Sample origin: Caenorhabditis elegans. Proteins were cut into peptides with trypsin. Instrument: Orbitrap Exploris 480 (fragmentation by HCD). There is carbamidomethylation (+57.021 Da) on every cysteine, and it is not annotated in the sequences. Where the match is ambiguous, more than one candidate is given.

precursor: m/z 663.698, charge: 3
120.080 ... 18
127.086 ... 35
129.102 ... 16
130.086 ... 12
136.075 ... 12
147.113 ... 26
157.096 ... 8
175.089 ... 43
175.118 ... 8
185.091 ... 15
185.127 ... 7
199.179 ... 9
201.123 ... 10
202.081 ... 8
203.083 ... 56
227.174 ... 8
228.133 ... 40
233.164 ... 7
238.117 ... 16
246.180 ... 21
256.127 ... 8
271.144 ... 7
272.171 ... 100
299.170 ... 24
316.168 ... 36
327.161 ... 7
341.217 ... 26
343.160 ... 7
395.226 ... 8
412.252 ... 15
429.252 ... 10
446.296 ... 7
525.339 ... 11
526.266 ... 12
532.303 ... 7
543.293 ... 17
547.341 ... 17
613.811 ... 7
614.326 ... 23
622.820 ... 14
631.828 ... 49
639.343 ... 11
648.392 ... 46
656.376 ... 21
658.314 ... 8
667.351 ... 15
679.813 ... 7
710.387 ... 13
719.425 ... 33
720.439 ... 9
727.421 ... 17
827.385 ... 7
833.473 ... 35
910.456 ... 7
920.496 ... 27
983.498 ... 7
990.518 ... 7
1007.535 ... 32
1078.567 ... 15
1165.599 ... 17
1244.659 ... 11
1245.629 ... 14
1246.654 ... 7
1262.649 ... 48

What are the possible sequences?
- AMILNLAPSASSNATTTVVK (90%)

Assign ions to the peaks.
| m/z | ion |
|---|---|
| 129.102 | y1-18 |
| 130.086 | y1-17 |
| 147.113 | y1 |
| 157.096 | int PS-28 |
| 175.089 | a2 |
| 185.091 | int PS |
| 185.127 | int LA |
| 199.179 | int IL-28 |
| 201.123 | int TV |
| 202.081 | int SN |
| 203.083 | b2 |
| 227.174 | int IL |
| 228.133 | int LN |
| 238.117 | int APS-18 |
| 246.180 | y2 |
| 256.127 | int APS |
| 299.170 | int NLA |
| 316.168 | b3 |
| 341.217 | int ILN |
| 343.160 | int PSAS |
| 412.252 | int LNLA |
| 429.252 | b4 |
| 446.296 | y4 |
| 526.266 | b5-17 |
| 543.293 | b5 |
| 547.341 | y5 |
| 622.820 | y13-18^2 |
| 631.828 | y13^2 |
| 639.343 | b6-17 |
| 648.392 | y6 |
| 656.376 | b6 |
| 667.351 | y14^2 |
| 710.387 | b7-17 |
| 719.425 | y7 |
| 727.421 | b7 |
| 833.473 | y8 |
| 920.496 | y9 |
| 990.518 | y10-17 |
| 1007.535 | y10 |
| 1078.567 | y11 |
| 1165.599 | y12 |
| 1244.659 | y13-18 |
| 1245.629 | y13-17 |
| 1262.649 | y13 |

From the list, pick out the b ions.
b2, b3, b4, b5, b6 and b7.

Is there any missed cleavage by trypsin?
Missed cleavages: none.